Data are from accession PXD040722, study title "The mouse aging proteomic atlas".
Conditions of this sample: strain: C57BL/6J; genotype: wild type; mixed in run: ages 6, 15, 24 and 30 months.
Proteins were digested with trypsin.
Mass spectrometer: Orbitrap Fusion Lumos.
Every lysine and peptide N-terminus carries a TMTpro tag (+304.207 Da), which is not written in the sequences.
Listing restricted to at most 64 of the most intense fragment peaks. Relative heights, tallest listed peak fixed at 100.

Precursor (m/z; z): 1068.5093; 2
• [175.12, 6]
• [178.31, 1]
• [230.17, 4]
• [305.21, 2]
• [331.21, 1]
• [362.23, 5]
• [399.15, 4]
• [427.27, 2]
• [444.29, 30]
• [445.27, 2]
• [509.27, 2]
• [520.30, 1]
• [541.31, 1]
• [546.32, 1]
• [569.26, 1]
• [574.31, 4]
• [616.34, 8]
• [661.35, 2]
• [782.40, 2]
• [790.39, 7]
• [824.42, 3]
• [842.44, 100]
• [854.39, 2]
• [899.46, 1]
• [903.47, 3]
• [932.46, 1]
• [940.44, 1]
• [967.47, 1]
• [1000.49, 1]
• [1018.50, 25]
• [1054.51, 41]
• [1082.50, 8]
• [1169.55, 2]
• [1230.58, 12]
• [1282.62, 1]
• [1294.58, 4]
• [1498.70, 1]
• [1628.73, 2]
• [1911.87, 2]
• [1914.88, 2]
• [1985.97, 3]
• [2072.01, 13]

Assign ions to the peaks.
175.12 y1 | 305.21 whole tag | 331.21 y3 | 362.23 b1 | 399.15 int. DPEG | 427.27 y4-NH3 | 444.29 y4 | 445.27 b2-CH4SO | 509.27 b2 | 541.31 y5-H2O | 569.26 int. PEGDLG | 574.31 b3-CH4SO | 616.34 y6 | 661.35 b4-CH4SO | 790.39 b5-CH4SO | 824.42 y8-H2O | 842.44 y8 | 854.39 b5 | 903.47 b6-CH4SO | 940.44 y9-NH3 | 967.47 b6 | 1018.50 b7-CH4SO | 1054.51 y10 | 1082.50 b7 | 1169.55 y11 | 1230.58 b9-CH4SO | 1282.62 y12 | 1294.58 b9 | 1498.70 y14 | 1628.73 b13-CH4SO

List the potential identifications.
- GM(+15.99)ESELDPDPEGDLGVR (confidence 0.99)

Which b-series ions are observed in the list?
b1, b2, b5, b6, b7 and b9.

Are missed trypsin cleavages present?
Zero.

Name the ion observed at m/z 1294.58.
m/z: 1294.58 | Ion: b9 | Description: the first 9 residues (GMESELDPD), charge 1+

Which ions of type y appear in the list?
y1, y3, y4, y6, y8, y10, y11, y12 and y14.